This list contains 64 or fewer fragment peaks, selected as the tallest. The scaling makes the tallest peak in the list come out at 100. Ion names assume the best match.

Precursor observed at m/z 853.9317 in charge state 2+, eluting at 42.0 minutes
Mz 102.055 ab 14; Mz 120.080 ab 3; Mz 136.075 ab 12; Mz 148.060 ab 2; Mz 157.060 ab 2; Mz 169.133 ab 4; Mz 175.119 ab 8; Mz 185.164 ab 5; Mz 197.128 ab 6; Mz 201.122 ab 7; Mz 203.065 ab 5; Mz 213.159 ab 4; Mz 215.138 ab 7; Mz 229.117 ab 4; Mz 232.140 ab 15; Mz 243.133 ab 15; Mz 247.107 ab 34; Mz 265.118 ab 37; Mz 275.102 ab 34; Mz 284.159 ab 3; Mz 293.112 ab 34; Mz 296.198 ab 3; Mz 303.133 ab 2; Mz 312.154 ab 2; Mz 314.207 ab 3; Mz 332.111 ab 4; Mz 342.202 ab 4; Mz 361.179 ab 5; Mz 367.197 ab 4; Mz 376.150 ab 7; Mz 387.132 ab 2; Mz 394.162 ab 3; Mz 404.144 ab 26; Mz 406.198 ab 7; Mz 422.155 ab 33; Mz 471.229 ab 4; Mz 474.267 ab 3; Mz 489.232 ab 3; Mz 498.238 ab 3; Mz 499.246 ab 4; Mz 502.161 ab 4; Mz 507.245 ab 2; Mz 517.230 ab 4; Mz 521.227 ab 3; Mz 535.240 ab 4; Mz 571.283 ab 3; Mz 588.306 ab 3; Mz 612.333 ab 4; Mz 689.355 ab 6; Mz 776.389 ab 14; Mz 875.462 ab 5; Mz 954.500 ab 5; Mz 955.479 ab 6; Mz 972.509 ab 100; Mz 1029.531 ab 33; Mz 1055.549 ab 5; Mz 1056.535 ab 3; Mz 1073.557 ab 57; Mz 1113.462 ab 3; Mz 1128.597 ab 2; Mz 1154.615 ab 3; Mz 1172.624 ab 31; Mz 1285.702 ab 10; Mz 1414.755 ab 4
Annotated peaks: a(1)+ = 102.055, Y immonium = 136.075, int PV-CO = 169.133, y(1)+ = 175.119, int LV-CO = 185.164, int PV = 197.128, int VT = 201.122, int LV = 213.159, int EL-CO = 215.138, y(2)+ = 232.140, int EL = 243.133, a(2)+ = 265.118, b(2)-H2O+ = 275.102, int PVS = 284.159, b(2)+ = 293.112, int LVT-H2O = 296.198, int LVT = 314.207, int ELV = 342.202, y(3)+ = 361.179, a(3)+ = 394.162, b(3)-H2O+ = 404.144, int YEL = 406.198, b(3)+ = 422.155, y(4)+ = 474.267, int PVSTN = 499.246, a(4)+ = 507.245, b(4)-H2O+ = 517.230, b(4)+ = 535.240, y(5)-NH3+ = 571.283, y(5)+ = 588.306, int PVSTNL = 612.333, y(6)+ = 689.355, y(7)+ = 776.389, y(8)+ = 875.462, y(9)-H2O+ = 954.500, y(9)-NH3+ = 955.479, y(9)+ = 972.509, y(10)-H2O+ = 1055.549, y(10)-NH3+ = 1056.535, y(10)+ = 1073.557, y(11)-H2O+ = 1154.615, y(11)+ = 1172.624, y(12)+ = 1285.702, y(13)+ = 1414.755
Candidate sequences:
1) EYELVTPVSTNLEGR - 0.99
Calculated monoisotopic mass: 1705.8523 Da
Precursor error: -2.0 ppm
Bond coverage: 13 of 14
Measured neutral mass: 1705.849 Da

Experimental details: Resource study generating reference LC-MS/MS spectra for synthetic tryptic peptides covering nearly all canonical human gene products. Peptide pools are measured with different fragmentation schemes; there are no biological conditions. The sample: run type: standard. Ion dissociation was performed by HCD. These are synthetic peptides, not a digest.